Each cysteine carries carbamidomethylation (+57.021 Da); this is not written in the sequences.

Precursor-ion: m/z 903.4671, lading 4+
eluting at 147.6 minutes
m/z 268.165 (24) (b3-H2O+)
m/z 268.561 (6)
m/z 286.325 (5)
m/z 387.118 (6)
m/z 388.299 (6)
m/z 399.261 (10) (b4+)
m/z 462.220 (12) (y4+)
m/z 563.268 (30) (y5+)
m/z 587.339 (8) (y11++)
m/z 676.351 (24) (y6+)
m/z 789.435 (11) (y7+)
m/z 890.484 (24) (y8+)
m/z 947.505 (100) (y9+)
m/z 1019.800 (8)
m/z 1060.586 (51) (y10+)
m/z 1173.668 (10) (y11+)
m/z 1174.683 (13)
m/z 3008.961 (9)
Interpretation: LTALIESVLTTHQPTWDDCQQLLGTLLTGEEK
Match confidence: probable
Mods: only the fixed ones; Elemental formula: C158H256N40O54S; Cleavages seen: 9 of 31; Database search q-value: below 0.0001; Observed mass: 3609.839 Da

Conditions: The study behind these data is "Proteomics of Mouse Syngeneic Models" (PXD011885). The sample comes from Mus musculus. Lysis in 100 mM sodium carbonate; 20,000 g pellet as membrane fraction solubilised in RIPA; FASP digestion with trypsin/LysC; nano-LC C18 EASY-Spray column on Q Exactive, label-free (LFQ). The sample: strain: CT26; tumor type: colorectal cancer; extract: membrane-enriched fraction. Proteins were proteolysed with trypsin. Instrument = Q Exactive; fragmentation = HCD.